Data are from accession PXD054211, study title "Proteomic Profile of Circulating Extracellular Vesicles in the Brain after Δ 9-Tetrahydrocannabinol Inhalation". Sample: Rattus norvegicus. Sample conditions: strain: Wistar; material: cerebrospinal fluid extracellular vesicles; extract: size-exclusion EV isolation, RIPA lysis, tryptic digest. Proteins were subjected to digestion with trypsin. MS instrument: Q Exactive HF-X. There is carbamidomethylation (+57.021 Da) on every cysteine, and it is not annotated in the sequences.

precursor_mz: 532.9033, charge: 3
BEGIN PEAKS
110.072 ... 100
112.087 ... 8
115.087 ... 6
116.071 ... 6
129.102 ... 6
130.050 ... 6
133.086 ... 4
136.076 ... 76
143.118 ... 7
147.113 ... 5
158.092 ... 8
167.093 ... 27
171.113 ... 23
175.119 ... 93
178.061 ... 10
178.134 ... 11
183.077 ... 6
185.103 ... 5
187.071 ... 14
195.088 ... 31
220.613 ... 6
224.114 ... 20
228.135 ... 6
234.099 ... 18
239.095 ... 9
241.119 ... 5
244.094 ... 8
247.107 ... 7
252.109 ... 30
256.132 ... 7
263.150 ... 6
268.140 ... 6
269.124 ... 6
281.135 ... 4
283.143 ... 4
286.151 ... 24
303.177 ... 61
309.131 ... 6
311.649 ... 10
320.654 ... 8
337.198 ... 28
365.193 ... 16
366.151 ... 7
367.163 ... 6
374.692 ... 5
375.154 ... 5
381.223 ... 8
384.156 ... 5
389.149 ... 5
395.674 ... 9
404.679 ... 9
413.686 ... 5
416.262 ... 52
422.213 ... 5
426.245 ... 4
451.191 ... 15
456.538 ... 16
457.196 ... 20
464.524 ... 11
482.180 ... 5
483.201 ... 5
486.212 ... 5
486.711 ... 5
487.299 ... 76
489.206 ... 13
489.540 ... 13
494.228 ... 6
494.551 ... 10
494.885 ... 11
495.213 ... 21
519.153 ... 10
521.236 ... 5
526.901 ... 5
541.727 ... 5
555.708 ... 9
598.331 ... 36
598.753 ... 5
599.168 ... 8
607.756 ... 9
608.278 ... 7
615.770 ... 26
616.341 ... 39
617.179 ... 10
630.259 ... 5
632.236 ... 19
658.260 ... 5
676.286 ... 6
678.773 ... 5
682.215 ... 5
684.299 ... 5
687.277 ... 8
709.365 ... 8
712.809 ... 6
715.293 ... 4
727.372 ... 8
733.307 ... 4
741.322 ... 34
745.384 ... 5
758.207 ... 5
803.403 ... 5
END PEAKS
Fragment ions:
m/z 110.072: H immonium
m/z 112.087: R-NH3 immonium
m/z 136.076: Y immonium
m/z 143.118: a2
m/z 158.092: y1-NH3
m/z 167.093: int(GH-CO)
m/z 171.113: b2
m/z 175.119: y1
m/z 187.071: int(GE)
m/z 195.088: int(GH)
m/z 228.135: b3
m/z 244.094: int(GGE)
m/z 252.109: int(GGH)
m/z 286.151: y2-NH3
m/z 303.177: y2
m/z 309.131: int(GGHG)
m/z 337.198: a4
m/z 365.193: b4
m/z 404.679: y7-H2O 2+
m/z 413.686: y7 2+
m/z 416.262: y3
m/z 422.213: b5
m/z 457.196: y12 3+
m/z 482.180: b10-H2O 2+
m/z 486.212: y8-H2O 2+
m/z 486.711: y8-H2O 2+ 13C
m/z 487.299: y4
m/z 495.213: y8 2+
m/z 526.901: prec-H2O 3+
m/z 555.708: b11 2+
m/z 598.331: y5-H2O
m/z 607.756: y11-H2O 2+
m/z 608.278: b7
m/z 616.341: y5
m/z 676.286: y12-H2O 2+
m/z 733.307: y14-H2O 2+
Potential peptides:
#1 IGGHGGEYGEEALQR, carrying an aluminium ion in place of three protons (+23.958 Da) at an undetermined site (prob. 0.90)